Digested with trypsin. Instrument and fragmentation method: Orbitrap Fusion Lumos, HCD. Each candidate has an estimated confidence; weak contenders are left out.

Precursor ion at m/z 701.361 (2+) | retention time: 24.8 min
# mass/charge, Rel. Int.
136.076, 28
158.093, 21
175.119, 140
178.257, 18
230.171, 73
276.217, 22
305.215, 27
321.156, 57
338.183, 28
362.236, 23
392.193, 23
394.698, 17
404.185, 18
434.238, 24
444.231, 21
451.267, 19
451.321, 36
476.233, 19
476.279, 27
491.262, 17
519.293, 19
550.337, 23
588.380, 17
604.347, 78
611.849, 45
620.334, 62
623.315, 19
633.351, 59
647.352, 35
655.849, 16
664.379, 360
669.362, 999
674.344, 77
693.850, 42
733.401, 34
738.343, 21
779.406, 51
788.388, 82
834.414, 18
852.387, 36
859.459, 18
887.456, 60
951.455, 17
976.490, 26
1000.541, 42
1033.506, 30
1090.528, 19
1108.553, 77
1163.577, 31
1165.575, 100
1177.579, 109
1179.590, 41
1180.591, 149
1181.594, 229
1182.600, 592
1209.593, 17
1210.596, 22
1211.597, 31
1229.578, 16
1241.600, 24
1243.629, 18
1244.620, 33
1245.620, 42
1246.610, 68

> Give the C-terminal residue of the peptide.
Arginine, symbol R.

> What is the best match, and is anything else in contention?
1) [TMTpro]-GGGM[Oxidation]DNVLYR, very strong

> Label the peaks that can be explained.
136.076 is imm(Y) | 158.093 is y(1)-NH3 | 175.119 is y(1) | 305.215 is whole tag | 321.156 is y(2)-NH3 | 338.183 is y(2) | 362.236 is b(1) | 434.238 is y(3)-NH3 | 451.267 is y(3) | 476.279 is b(3) | 550.337 is y(4) | 623.315 is b(4) | 647.352 is y(5)-NH3 | 664.379 is y(5) | 669.362 is p-CH4SO²⁺ | 674.344 is b(5)-CH4SO | 738.343 is b(5) | 779.406 is y(6) | 788.388 is b(6)-CH4SO | 852.387 is b(6) | 887.456 is b(7)-CH4SO | 951.455 is b(7) | 976.490 is y(9)-CH4SO | 1000.541 is b(8)-CH4SO | 1209.593 is b(9)-H2O | 1210.596 is b(9)-H2O iso1 | 1211.597 is b(9)-H2O iso2

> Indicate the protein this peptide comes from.
Cytochrome c oxidase subunit 7A1, mitochondrial (Cox7a1, P56392), residues 45 to 54.